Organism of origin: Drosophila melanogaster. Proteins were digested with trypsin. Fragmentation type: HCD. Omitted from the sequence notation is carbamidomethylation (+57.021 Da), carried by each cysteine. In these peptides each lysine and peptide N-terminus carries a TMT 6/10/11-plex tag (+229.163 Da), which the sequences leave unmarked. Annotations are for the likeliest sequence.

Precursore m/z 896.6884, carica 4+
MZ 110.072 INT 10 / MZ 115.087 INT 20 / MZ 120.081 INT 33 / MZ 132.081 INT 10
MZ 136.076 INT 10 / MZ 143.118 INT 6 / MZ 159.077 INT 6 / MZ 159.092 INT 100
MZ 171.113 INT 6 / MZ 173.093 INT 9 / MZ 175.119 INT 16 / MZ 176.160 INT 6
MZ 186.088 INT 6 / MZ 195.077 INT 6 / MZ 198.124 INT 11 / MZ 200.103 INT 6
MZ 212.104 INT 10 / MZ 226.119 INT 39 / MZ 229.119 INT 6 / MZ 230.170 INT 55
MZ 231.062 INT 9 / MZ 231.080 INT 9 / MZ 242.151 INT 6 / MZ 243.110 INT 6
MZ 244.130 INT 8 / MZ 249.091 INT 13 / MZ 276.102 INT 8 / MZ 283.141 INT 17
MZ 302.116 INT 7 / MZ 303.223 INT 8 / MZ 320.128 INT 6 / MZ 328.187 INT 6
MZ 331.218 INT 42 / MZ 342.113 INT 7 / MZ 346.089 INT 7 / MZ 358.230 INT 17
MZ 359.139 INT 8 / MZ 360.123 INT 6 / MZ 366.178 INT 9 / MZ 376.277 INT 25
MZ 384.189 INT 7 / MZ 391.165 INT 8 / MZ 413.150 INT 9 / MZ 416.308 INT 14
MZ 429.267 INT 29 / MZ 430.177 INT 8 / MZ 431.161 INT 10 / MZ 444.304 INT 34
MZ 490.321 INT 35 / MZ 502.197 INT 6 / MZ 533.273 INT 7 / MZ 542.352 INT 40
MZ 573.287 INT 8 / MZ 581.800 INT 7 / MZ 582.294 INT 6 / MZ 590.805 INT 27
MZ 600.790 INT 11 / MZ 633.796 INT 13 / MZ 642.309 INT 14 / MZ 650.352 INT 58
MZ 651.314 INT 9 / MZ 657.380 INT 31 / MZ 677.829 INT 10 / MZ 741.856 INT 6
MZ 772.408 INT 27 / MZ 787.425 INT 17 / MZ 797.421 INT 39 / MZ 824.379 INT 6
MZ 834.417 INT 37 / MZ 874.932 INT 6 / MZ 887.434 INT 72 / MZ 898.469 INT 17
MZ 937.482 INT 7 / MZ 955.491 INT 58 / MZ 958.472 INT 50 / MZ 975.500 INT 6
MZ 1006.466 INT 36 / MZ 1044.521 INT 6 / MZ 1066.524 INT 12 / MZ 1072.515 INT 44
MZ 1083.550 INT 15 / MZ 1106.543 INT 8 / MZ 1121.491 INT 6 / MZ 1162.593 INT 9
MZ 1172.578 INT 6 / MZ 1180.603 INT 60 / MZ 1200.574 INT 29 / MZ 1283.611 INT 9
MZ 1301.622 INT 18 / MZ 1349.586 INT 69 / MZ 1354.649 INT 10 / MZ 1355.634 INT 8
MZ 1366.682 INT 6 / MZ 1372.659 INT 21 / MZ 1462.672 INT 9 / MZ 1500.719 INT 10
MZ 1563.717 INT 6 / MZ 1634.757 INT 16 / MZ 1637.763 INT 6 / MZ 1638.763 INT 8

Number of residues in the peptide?
28 residues.

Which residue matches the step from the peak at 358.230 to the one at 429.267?
The observed gap, 71.037, agrees with the residue mass of alanine (A), 71.037.

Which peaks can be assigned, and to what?
- imm(F), 120.081
- internal AV-CO, 143.118
- internal GT, 159.077
- imm(W), 159.092
- internal AV, 171.113
- internal TA, 173.093
- internal AN, 186.088
- internal PQ-CO, 198.124
- internal AQ, 200.103
- internal PQ, 226.119
- internal ID, 229.119
- cleaved tag, 230.170
- internal DD, 231.062
- internal M(ox)T-H2O, 231.080
- internal AAV, 242.151
- internal NQ, 243.110
- internal TAA, 244.130
- internal M(ox)T, 249.091
- internal QM(ox), 276.102
- internal PQG, 283.141
- internal DW, 302.116
- internal M(ox)TA, 320.128
- internal VLD, 328.187
- internal DDD, 346.089
- b1, 358.230
- y1, 376.277
- internal PQGT, 384.189
- internal M(ox)TAA, 391.165
- b2, 429.267
- y2, 490.321
- y7-H2O++, 533.273
- b3, 542.352
- y8-H2O++, 581.800
- y8-NH3++, 582.294
- y8++, 590.805
- y3, 650.352
- b4, 657.380
- b5, 772.408
- y4, 797.421
- b6, 887.434
- y5, 898.469
- y6-H2O, 937.482
- y6, 955.491
- b7, 958.472
- a8, 1044.521
- y7-NH3, 1066.524
- b8, 1072.515
- y7, 1083.550
- y17++, 1106.543
- y8-H2O, 1162.593
- a9, 1172.578
- y8, 1180.603
- b9, 1200.574
- b10-H2O, 1283.611
- b10, 1301.622
- b11-H2O, 1354.649
- b11-NH3, 1355.634
- y9, 1366.682
- b11, 1372.659
- b12, 1500.719

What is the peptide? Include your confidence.
1. QAIDDDANQTAQM(ox)TAAVLDWPQGTFCNK - confident, 99%

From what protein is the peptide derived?
Electron transfer flavoprotein subunit beta (Etfb, Q8MR58), residues 124 to 151.

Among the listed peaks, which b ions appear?
b1, b2, b3, b4, b5, b6, b7, b8, b9, b10, b11 and b12.

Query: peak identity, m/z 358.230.
The m/z 358.230 peak is b1, meaning the first residue (Q), charge 1+.